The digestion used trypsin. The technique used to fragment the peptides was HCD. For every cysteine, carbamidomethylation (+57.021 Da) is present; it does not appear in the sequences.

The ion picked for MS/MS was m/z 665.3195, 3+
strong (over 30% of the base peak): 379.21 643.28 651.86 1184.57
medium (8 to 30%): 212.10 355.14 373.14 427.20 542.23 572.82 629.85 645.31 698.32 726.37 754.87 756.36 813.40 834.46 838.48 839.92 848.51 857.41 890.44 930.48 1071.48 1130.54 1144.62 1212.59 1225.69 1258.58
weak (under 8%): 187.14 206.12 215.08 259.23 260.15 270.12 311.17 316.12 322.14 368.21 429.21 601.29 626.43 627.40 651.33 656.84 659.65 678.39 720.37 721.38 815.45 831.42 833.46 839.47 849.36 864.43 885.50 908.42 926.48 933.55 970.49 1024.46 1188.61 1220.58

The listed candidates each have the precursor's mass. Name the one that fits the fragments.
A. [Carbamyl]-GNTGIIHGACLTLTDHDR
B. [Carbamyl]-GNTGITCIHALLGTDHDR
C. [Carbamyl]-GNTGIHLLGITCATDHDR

Chosen: A ([Carbamyl]-GNTGIIHGACLTLTDHDR). The counts of b and y ions that match are 18 for A, 12 for B and 11 for C.

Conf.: 99%
Peak identities:
- b2, 215.08
- b3, 316.12
- y5++, 322.14
- b4-H2O, 355.14
- b4, 373.14
- IHGA internal, 379.21
- y3, 427.20
- y7++, 429.21
- y4, 542.23
- y5, 643.28
- precursor-NH3+++, 659.65
- y12++, 698.32
- y13++, 754.87
- y6, 756.36
- y15++, 839.92
- y7, 857.41
- b9, 864.43
- y16++, 890.44
- y8, 970.49
- b10, 1024.46
- b12-H2O, 1220.58
- y11, 1258.58